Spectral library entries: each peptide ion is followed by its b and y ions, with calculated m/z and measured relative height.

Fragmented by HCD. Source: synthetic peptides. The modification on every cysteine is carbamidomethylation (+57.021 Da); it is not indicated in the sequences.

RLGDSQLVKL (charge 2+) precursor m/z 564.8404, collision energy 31
132.1019 3 y1
260.1969 43 y2
329.1694 6 b6++
359.2653 4 y3
385.7114 6 b7++
435.2456 2 b8++
442.2408 12 b4
472.3493 2 y4
529.2729 2 b5
657.3315 44 b6
687.4399 3 y6
770.4155 64 b7
869.4839 100 b8
997.5789 2 b9

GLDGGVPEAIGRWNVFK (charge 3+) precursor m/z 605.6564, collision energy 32
147.1128 7 y1
171.1128 20 b2
286.1397 5 b3
294.1812 13 y2
393.2496 2 y3
400.1827 1 b5
545.8115 4 y9++
610.3328 2 y10++
658.8591 100 y11++
708.3933 4 y12++
736.9041 7 y13++
765.4148 21 y14++
822.9283 40 y15++
906.4944 6 y7
1019.5785 3 y8
1090.6156 5 y9
1219.6582 3 y10
1316.7109 18 y11

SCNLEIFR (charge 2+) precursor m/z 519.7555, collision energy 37
175.1190 37 y1
248.0699 46 b2
322.1874 30 y2
362.1129 12 b3
435.2714 50 y3
475.1969 3 b4
564.3140 60 y4
677.3981 47 y5
791.4410 100 y6
951.4717 1 y7

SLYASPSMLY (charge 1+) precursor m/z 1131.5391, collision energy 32
182.0812 5 y1
201.1234 36 b2
295.1652 30 y2
364.1867 79 b3
426.2057 13 y3
435.2238 33 b4
513.2377 6 y4
522.2559 26 b5
610.2905 100 y5
697.3225 13 y6
706.3406 6 b7
837.3811 5 b8
950.4652 2 b9

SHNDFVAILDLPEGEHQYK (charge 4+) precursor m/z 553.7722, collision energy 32
147.1128 10 y1
225.0982 11 b2
301.1219 2 b5++
310.1761 6 y2
339.1411 3 b3
350.6561 3 b6++
381.1825 2 y6++
386.1747 3 b7++
438.2347 5 y3
445.7038 1 y7++
454.1681 18 b4
494.2302 100 y8++
550.7722 21 y9++
575.2936 9 y4
601.2365 39 b5
608.2856 11 y10++
664.8277 17 y11++
700.3049 28 b6
704.3362 2 y5
721.3698 5 y12++
756.8883 3 y13++
761.3577 17 y6
771.3420 40 b7
884.4261 9 b8
890.4003 10 y7
987.4531 55 y8
1100.5371 4 y9
1215.5641 6 y10
1328.6481 2 y11

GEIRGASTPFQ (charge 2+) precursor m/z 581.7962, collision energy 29
147.0764 90 y1
187.0713 2 b2
294.1448 17 y2
386.7010 2 b8++
391.1976 74 y3
435.2274 16 b9++
456.2565 4 b4
492.2453 6 y4
508.7616 3 b10++
584.3151 10 b6
671.3471 10 b7
772.3948 100 b8
863.4370 2 y8
976.5211 1 y9
1016.5160 69 b10

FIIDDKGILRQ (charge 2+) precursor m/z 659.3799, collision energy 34
147.0764 12 y1
261.1598 85 b2
303.1775 10 y2
357.7347 8 y6++
374.2438 3 b3
415.2481 23 y7++
416.2616 15 y3
472.7616 30 y8++
489.2708 5 b4
529.3036 68 y9++
585.8457 25 y10++
586.3671 81 y5
604.2977 2 b5
714.4621 56 y6
789.4141 2 b7
829.4890 44 y7
902.4982 2 b8
944.5160 83 y8
1057.6000 100 y9
1170.6841 4 y10
1171.6833 1 b10

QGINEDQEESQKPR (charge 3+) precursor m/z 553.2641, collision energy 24
186.0873 9 b2
272.1717 15 y2
299.1714 13 b3
308.1823 11 y5++
372.7036 13 y6++
400.2667 4 y3
437.2249 11 y7++
501.2542 23 y8++
528.3253 4 y4
542.2569 28 b5
558.7676 98 y9++
615.3573 9 y5
623.2889 70 y10++
680.3104 100 y11++
736.8524 19 y12++
744.3999 6 y6
765.3632 21 y13++
873.4424 2 y7

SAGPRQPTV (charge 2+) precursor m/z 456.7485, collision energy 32
118.0863 23 y1
159.0764 61 b2
216.0979 13 b3
219.1339 8 y2
299.1588 13 b6++
316.1867 21 y3
347.6852 4 b7++
349.2032 7 y6++
377.7140 7 y7++
398.2090 6 b8++
413.2325 2 y8++
469.2518 22 b5
597.3104 81 b6
600.3464 7 y5
697.3992 32 y6
754.4206 100 y7
795.4108 19 b8
825.4577 7 y8

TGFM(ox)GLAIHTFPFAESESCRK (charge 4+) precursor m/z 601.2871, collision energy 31
147.1128 15 y1
159.0764 32 b2
275.6419 12 y4++
306.1448 39 b3
383.6793 38 y6++
448.2005 11 y7++
453.1802 14 b4
472.7366 5 b9++
483.7191 11 y8++
523.2604 15 b10++
532.5806 6 y13+++
550.2766 41 y4
557.2533 12 y9++
570.2753 5 y14+++
596.7946 22 b11++
605.7797 100 y10++
645.3210 19 b12++
650.6561 64 y17+++
679.3192 66 y5
694.3229 14 b7
699.6679 53 y18+++
718.8552 10 b13++
729.8377 25 y12++
748.6907 12 y19+++
754.3738 6 b14++
766.3512 70 y6
767.6979 15 y20+++
798.3672 48 y13++
807.4069 6 b8
890.4278 23 y15++
895.3938 36 y7
966.4309 30 y8
975.4805 15 y17++
1113.4994 9 y9
1210.5521 20 y10

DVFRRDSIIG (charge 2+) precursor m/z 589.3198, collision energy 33
189.1234 22 y2
215.1026 6 b2
337.6903 11 b5++
395.2037 62 b6++
438.7198 23 b7++
482.2722 5 y8++
495.2618 20 b8++
518.2722 3 b4
531.8063 100 y9++
551.8038 23 b9++
660.3675 6 y6

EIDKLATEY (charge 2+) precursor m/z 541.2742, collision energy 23
182.0812 100 y1
243.1339 7 b2
311.1237 11 y2
412.1714 13 y3
450.7373 4 b8++
483.2086 5 y4
486.2558 2 b4
596.2926 4 y5
599.3399 2 b5
670.3770 7 b6
724.3876 5 y6
771.4247 5 b7
839.4146 34 y7
900.4673 25 b8

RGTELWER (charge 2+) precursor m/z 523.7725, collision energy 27
175.1190 100 y1
304.1616 3 y2
372.1954 5 b6++
444.2201 31 b4
490.2408 5 y3
557.3042 31 b5
603.3250 28 y4
732.3675 3 y5
743.3835 33 b6
833.4152 5 y6
872.4261 72 b7
890.4366 33 y7